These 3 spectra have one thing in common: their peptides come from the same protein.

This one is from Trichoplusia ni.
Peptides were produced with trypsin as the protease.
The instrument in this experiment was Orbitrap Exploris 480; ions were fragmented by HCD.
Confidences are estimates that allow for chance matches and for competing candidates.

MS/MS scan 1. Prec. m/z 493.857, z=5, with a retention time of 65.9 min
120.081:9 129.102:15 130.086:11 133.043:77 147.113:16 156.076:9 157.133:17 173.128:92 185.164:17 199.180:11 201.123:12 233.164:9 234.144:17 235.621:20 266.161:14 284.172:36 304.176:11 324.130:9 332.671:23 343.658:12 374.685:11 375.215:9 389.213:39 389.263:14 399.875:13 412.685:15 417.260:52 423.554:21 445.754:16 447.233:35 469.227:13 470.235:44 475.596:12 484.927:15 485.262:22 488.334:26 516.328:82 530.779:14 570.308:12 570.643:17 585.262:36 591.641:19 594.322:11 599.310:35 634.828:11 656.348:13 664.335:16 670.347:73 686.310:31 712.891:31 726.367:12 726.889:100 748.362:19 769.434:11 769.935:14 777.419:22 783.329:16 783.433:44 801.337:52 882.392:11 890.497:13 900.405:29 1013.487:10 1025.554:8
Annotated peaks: 147.113 -> y1 +K, 284.172 -> y2 +H, 470.235 -> y4 +GE, 235.621 -> y4++, 585.262 -> y5 +D, 686.310 -> y6 +T, 343.658 -> y6++, 801.337 -> y7 +D, 900.405 -> y8 +V, 1013.487 -> y9 +L, 304.176 -> b2 +RF, 417.260 -> b3 +L, 516.328 -> b4 +V, 530.779 -> b8++, 599.310 -> b9++ +H, 399.875 -> b9+++, 634.828 -> b10++ +A, 423.554 -> b10+++, 670.347 -> b11++ +A, 447.233 -> b11+++, 726.889 -> b12++ +L, 484.927 -> b12+++, 783.433 -> b13++ +L, 129.102 -> y1-H2O, 130.086 -> y1-NH3, 266.161 -> y2-H2O, 783.329 -> y7-H2O, 882.392 -> y8-H2O, 389.263 -> a3, 488.334 -> a4, 324.130 -> internal-GEH, 664.335 -> internal-PMRHAA, 120.081 -> imm(F), 133.043 -> imm(C(cam)), 485.262 -> b12+++ M+1
Sequence: RFLVC[+57.0215]PMRHAALLVDTDGEHK
Posterior probability: 0.99
Not ruled out: none

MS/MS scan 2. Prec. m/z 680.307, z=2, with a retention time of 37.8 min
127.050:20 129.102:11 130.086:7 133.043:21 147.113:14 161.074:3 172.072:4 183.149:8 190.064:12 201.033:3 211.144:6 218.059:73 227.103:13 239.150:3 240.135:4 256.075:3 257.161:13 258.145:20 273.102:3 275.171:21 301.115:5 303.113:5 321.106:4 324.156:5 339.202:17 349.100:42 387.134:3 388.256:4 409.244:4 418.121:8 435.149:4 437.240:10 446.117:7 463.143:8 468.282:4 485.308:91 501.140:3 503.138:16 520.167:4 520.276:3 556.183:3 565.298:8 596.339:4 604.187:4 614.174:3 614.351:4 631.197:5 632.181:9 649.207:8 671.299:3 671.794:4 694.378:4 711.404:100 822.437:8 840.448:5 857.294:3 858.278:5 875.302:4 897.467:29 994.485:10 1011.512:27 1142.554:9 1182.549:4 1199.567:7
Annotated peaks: 147.113 -> y1 +K, 275.171 -> y2 +Q, 388.256 -> y3 +I, 485.308 -> y4 +P, 614.351 -> y5 +E, 711.404 -> y6 +P, 840.448 -> y7 +E, 897.467 -> y8 +G, 1011.512 -> y9 +N, 1142.554 -> y10 +M, 1199.567 -> y11 +G, 218.059 -> b2 +C[+57.0215]G, 349.100 -> b3 +M, 463.143 -> b4 +N, 520.167 -> b5 +G, 649.207 -> b6 +E, 875.302 -> b8 +PE, 129.102 -> y1-H2O, 130.086 -> y1-NH3, 257.161 -> y2-H2O, 258.145 -> y2-NH3, 468.282 -> y4-NH3, 596.339 -> y5-H2O, 694.378 -> y6-NH3, 822.437 -> y7-H2O, 994.485 -> y9-NH3, 1182.549 -> y11-NH3, 446.117 -> b4-NH3, 503.138 -> b5-NH3, 631.197 -> b6-H2O, 632.181 -> b6-NH3, 857.294 -> b8-H2O, 858.278 -> b8-NH3, 133.043 -> a1, 190.064 -> a2, 321.106 -> a3, 435.149 -> a4, 671.299 -> precursor-H2O++, 671.794 -> precursor-NH3++, 172.072 -> internal-NG, 183.149 -> internal-PI-CO, 211.144 -> internal-PI, 227.103 -> internal-EP, 301.115 -> internal-NGE, 303.113 -> internal-GMN, 324.156 -> internal-PEP, 339.202 -> internal-PIQ, 437.240 -> internal-PEPI, 565.298 -> internal-PEPIQ
Sequence: C[+57.0215]GMNGEPEPIQK
Posterior probability: 0.99
Not ruled out: none

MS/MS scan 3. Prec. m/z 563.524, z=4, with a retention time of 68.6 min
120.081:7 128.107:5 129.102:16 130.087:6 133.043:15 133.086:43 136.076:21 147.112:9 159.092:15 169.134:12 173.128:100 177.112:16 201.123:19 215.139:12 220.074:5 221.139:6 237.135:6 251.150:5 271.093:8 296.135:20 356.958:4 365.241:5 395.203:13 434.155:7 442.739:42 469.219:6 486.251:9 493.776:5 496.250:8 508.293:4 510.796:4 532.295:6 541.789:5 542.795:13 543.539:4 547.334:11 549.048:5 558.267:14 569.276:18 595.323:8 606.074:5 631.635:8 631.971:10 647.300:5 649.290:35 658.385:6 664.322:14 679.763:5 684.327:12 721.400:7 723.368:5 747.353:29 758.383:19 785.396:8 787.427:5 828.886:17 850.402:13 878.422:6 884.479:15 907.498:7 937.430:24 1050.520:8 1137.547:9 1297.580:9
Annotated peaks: 147.112 -> y1 +K, 664.322 -> y5, 850.402 -> y6 +W, 937.430 -> y7 +S, 469.219 -> y7++, 1050.520 -> y8 +L, 1137.547 -> y9 +S, 569.276 -> y9++, 1297.580 -> y10 +C[+57.0215], 649.290 -> y10++, 747.353 -> y12++ +PV, 828.886 -> y13++ +Y, 878.422 -> y14++ +V, 631.635 -> y15+++ +H, 684.327 -> y17+++ +SA, 201.123 -> b2 +SI, 496.250 -> b5 +SAH, 595.323 -> b6 +V, 758.383 -> b7 +Y, 129.102 -> y1-H2O, 130.087 -> y1-NH3, 647.300 -> y5-NH3, 173.128 -> a2, 237.135 -> internal-HV, 296.135 -> internal-SAH, 395.203 -> internal-SAHV, 133.043 -> imm(C(cam)), 136.076 -> imm(Y), 159.092 -> imm(W), 631.971 -> y15+++ M+1
Sequence: SISAHVYPVC[+57.0215]SLSWSRNC[+57.0215]K
Posterior probability: 0.99
Not ruled out: none

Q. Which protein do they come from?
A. Retinoblastoma-binding protein 5 homolog isoform X1 (LOC113497260, A0A7E5VW76).

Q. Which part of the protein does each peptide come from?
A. SISAHVYPVCSLSWSRNCK (61-79), RFLVCPMRHAALLVDTDGEHK (122-142), CGMNGEPEPIQK (232-243).

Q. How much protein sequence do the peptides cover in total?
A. The covered part amounts to 52 of 482 residues (11%).